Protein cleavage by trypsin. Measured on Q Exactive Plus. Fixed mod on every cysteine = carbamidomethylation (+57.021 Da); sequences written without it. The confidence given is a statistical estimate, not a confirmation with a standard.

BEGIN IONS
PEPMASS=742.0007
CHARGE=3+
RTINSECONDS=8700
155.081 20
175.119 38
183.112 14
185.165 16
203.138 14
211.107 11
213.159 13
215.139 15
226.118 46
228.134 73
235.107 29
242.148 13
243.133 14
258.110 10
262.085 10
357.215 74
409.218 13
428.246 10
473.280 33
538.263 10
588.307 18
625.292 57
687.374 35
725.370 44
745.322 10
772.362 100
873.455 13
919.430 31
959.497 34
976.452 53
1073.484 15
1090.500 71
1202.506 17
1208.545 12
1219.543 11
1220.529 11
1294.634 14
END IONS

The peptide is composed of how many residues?
19 amino acid residues.

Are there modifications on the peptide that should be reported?
Modifications to report: none.

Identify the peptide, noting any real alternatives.
TCSVSDIEIENGFFSESFR
Est. probability: 0.99

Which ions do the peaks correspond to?
175.119  y1
409.218  y3
538.263  y4
625.292  y5
772.362  y6
919.430  y7
976.452  y8
1090.500  y9
1219.543  y10
262.085  b2
1202.506  y10-NH3
745.322  b7-H2O
215.139  int(IE-CO)
235.107  int(FS)
243.133  int(IE)